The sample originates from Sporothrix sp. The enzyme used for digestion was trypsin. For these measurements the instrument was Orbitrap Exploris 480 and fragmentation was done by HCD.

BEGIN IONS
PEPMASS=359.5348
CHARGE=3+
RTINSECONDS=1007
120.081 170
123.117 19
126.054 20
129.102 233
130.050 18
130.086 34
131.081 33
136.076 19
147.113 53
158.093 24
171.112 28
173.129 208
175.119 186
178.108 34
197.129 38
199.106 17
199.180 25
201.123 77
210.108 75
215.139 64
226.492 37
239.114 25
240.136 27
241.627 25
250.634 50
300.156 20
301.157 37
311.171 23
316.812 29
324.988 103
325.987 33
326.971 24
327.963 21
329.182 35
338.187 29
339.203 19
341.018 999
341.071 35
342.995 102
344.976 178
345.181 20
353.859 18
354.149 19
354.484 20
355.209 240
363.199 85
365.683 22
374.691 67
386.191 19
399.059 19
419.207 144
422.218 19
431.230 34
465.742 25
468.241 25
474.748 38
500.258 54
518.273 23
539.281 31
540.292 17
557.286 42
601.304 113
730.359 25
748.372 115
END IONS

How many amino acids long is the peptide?
9 residues long.

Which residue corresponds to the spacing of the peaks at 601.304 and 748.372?
The match is phenylalanine (F): gap 147.068, residue mass 147.068.

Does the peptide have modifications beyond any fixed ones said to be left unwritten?
No, there is none to report.

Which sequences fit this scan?
KSLFTHTSR
Conf.: 0.99

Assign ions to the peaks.
120.081 (imm F) | 158.093 (y1-NH3) | 175.119 (y1) | 199.106 (b2-NH3) | 241.627 (y4-H2O++) | 250.634 (y4++) | 301.157 (y5++) | 353.859 (precursor-NH3+++) | 363.199 (y3) | 365.683 (y6-H2O++) | 374.691 (y6++) | 431.230 (y7++) | 465.742 (y8-H2O++) | 474.748 (y8++) | 500.258 (y4) | 601.304 (y5) | 730.359 (y6-H2O) | 748.372 (y6)

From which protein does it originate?
60S ribosomal protein L3 (RPL3, A0ABP0BDL8, Sporothrix eucalyptigena), residues 342 to 350 (not unique: other genes encoding it, 1).

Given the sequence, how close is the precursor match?
The computed m/z is 359.5331; the error is therefore +4.8 ppm.